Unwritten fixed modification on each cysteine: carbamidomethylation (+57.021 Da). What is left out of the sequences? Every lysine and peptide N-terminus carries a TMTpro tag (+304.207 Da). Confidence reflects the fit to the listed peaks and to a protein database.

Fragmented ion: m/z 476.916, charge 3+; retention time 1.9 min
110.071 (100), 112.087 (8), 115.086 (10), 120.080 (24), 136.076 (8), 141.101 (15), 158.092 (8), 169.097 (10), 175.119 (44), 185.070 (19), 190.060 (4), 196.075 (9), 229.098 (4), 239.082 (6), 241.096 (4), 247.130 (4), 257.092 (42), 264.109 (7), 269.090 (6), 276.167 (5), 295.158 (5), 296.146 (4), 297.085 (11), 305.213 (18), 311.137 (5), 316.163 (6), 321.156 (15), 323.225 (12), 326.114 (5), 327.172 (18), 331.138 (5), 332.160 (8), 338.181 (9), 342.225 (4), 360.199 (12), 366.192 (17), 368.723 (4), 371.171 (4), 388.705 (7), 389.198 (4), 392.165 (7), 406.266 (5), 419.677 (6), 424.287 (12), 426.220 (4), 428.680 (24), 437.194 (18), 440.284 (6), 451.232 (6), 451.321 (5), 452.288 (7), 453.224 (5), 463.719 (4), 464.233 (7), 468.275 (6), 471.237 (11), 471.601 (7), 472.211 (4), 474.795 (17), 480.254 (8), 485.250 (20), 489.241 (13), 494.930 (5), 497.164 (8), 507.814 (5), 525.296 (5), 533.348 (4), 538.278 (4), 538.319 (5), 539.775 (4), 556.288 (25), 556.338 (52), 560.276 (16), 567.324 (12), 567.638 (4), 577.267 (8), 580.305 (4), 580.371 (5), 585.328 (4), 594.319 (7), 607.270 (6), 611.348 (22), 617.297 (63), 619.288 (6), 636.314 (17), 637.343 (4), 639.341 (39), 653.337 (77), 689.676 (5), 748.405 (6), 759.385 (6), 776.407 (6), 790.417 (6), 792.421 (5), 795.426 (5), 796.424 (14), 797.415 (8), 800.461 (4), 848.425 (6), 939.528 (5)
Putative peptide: YGNHPAFYR
ID confidence: secure
Other possibilities: -
Modifications: only the fixed ones
Molecular formula: C61[13C]7H94N16[15N]2O16
Share of listed intensity explained: 44%
Bonds covered: 8 of 8
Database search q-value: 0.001
Source protein: Glycoprotein endo-alpha-1,2-mannosidase (MANEA, Q5SRI9)
Location: 245-253
Measured neutral mass: 1427.726 Da
Residues whose order the peaks leave open: none
Peak annotations:
175.119 → y1
338.181 → y2
485.250 → y3
556.288 → y4
653.337 → y5
327.172 → y5^2
468.275 → b1
525.296 → b2
639.341 → b3
776.407 → b4
388.705 → b4^2
158.092 → y1-NH3
321.156 → y2-NH3
538.278 → y4-H2O
636.314 → y5-NH3
759.385 → b4-NH3
464.233 → b6-NH3^2
440.284 → a1
611.348 → a3
748.405 → a4
471.237 → precursor-NH3^3
316.163 → PAF internal
453.224 → HPAF internal
110.071 → imm. H
112.087 → imm. R-NH3
120.080 → imm. F
136.076 → imm. Y
305.213 → tag ion

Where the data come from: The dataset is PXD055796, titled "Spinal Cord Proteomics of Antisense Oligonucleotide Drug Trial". Derived from Homo sapiens. Experimental condition: run type: fraction series; material: spinal cord tissue; extract: high-pH reversed-phase peptide fraction; fraction: 86. Protease used: trypsin. Tandem mass spectra were obtained on Orbitrap Astral by means of HCD fragmentation.